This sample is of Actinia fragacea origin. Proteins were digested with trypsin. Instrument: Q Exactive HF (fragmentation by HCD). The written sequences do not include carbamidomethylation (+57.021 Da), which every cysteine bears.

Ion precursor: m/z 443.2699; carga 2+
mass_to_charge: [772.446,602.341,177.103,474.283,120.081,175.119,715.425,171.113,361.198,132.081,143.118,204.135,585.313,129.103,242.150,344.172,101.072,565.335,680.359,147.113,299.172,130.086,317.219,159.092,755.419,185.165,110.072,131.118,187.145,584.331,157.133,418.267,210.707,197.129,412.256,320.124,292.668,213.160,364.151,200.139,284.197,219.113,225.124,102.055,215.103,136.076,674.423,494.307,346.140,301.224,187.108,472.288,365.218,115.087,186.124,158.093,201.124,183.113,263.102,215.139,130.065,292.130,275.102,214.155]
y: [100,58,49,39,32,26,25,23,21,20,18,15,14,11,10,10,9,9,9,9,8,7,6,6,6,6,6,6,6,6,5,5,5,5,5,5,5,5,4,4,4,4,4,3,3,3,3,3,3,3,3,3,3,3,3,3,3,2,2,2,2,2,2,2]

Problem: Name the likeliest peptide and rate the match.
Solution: LGLQIWR
Probability: 0.99

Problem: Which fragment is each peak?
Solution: 101.072: imm. Q | 143.118: a2 | 158.093: y1-NH3 | 159.092: imm. W | 171.113: b2 | 175.119: y1 | 214.155: LQ-CO internal | 242.150: LQ internal | 284.197: b3 | 299.172: GLQ internal | 344.172: y2-NH3 | 361.198: y2 | 412.256: b4 | 474.283: y3 | 584.331: y4-H2O | 585.313: y4-NH3 | 602.341: y4 | 715.425: y5 | 755.419: y6-NH3 | 772.446: y6

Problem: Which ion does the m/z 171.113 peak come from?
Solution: The signal at m/z 171.113 is annotated b2: the first 2 residues (LG), charge 1+.

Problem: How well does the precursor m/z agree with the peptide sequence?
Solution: Compared with the calculated m/z (443.2689), the error amounts to +2.3 ppm.

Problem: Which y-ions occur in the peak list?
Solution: y1, y2, y3, y4, y5 and y6.

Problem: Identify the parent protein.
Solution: Gelsolin-like protein 1 (LOC116300249, A0A6P8I8P5, Actinia tenebrosa), residues 43 to 49.